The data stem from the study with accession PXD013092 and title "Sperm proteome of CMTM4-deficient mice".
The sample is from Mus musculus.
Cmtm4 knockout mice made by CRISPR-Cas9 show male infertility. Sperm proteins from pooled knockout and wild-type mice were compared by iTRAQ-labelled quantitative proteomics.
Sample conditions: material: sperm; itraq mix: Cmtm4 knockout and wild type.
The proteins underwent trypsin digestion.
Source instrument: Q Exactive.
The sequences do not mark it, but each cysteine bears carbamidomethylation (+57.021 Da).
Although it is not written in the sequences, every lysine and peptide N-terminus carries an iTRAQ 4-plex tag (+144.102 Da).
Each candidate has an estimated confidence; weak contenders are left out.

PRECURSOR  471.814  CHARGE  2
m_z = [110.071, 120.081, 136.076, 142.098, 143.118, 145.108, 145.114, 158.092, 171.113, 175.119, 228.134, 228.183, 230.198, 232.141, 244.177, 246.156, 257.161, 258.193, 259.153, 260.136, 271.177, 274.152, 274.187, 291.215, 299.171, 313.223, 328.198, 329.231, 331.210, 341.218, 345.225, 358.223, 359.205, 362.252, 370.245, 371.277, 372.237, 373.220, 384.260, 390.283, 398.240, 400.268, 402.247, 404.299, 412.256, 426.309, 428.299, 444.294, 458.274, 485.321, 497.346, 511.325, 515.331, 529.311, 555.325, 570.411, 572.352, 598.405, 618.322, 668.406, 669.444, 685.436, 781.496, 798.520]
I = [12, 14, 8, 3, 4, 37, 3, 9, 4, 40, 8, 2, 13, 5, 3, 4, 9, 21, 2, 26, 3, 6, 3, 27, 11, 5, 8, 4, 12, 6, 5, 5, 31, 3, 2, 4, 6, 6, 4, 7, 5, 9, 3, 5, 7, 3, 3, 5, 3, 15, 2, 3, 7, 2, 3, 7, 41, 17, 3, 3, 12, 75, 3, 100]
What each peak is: whole tag 145.108, y1-17 158.092, y1 175.119, LGG internal 228.134, a1 230.198, y2-17 257.161, b1 258.193, y2 274.187, GGLA internal 299.171, y3-17 328.198, LGGL internal 341.218, y3 345.225, b2 371.277, b3 428.299, b4 485.321, y5 515.331, y6-17 555.325, a5 570.411, y6 572.352, b5 598.405, y7-17 668.406, b6 669.444, y7 685.436
Leading candidate: LLGGLAVR
Match confidence: 0.99
Modifications: only the fixed ones; Elemental formula: C40[13C]3H79N12[15N]O10; Share of listed intensity explained: 50%; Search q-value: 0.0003